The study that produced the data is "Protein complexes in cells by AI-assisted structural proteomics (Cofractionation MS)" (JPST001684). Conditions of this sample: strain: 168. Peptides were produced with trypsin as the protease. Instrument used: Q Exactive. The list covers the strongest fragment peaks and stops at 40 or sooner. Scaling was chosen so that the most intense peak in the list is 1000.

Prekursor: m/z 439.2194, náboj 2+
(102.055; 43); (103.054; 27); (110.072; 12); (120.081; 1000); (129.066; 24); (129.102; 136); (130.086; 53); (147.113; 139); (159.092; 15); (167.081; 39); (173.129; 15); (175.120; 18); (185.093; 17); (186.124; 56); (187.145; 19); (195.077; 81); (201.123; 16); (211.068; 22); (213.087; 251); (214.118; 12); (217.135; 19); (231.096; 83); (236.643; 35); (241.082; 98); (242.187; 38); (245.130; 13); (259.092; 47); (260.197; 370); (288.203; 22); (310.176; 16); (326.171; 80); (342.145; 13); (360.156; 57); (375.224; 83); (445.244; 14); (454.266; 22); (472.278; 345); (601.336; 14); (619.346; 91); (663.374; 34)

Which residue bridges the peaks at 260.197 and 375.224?
Subtraction gives 115.027, which matches the residue mass of aspartate (D) (115.027).

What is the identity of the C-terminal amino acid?
Lysine, i.e. K.

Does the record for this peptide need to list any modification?
Negative.

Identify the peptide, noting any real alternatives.
EEFPDLK, probability 99%

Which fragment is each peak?
- 120.08: F immonium
- 260.20: y2
- 472.28: y4
- 213.09: PD internal
- 147.11: y1
- 129.10: y1-H2O
- 241.08: b2-H2O
- 619.35: y5
- 231.10: a2
- 375.22: y3
- 326.17: PDL internal
- 360.16: FPD internal
- 130.09: y1-NH3
- 259.09: b2
- 102.06: a1
- 242.19: y2-H2O
- 236.64: y4++
- 454.27: y4-H2O
- 217.14: FP-CO internal
- 185.09: PD-CO internal
- 310.18: y5++
- 601.34: y5-H2O
- 245.13: FP internal

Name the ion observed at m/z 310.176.
That's y5++ at m/z 310.176, in other words the last 5 residues (FPDLK), charge 2+.

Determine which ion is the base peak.
You are looking at F immonium at m/z 120.081, which corresponds to the immonium ion of phenylalanine.

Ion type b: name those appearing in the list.
b2.

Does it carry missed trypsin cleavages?
No, none.